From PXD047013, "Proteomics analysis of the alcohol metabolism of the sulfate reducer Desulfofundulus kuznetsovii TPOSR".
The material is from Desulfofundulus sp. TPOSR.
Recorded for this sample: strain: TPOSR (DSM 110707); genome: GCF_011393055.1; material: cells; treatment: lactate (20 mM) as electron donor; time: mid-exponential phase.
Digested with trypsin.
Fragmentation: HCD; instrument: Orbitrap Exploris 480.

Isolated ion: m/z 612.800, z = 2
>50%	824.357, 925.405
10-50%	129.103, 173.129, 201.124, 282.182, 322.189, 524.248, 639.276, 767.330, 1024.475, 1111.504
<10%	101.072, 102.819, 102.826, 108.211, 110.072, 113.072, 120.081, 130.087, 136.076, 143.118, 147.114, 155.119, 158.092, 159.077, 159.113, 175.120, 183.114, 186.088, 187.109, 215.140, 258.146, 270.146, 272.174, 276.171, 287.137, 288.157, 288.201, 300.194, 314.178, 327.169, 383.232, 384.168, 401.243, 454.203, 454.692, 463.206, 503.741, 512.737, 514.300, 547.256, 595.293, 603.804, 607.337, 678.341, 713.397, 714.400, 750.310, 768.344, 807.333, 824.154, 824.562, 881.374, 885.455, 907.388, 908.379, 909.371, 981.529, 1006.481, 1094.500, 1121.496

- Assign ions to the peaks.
  175.120 = y1 +R, 322.189 = y2 +F, 524.248 = y4 +SD, 639.276 = y5 +D, 767.330 = y6 +Q, 384.168 = y6++, 824.357 = y7 +G, 925.405 = y8 +T, 463.206 = y8++, 1024.475 = y9 +V, 512.737 = y9++, 1111.504 = y10 +S, 201.124 = b2 +LS, 300.194 = b3 +V, 401.243 = b4 +T, 158.092 = y1-NH3, 750.310 = y6-NH3, 807.333 = y7-NH3, 907.388 = y8-H2O, 908.379 = y8-NH3, 454.203 = y8-H2O++, 454.692 = y8-NH3++, 503.741 = y9-H2O++, 547.256 = y10-H2O++, 183.114 = b2-H2O, 282.182 = b3-H2O, 383.232 = b4-H2O, 173.129 = a2, 159.077 = internal TG, 159.113 = internal SV-CO, 186.088 = internal GQ, 187.109 = internal SV, 258.146 = internal VTG, 270.146 = internal SVT-H2O, 287.137 = internal TGQ, 288.157 = internal SVT, 101.072 = Q immonium, 120.081 = F immonium

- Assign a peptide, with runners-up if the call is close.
  1. LSVTGQDSDFR (firm)

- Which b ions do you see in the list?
  b2, b3 and b4.

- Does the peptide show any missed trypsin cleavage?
  Count: 0.

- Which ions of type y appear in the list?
  y1, y2, y4, y5, y6, y7, y8, y9 and y10.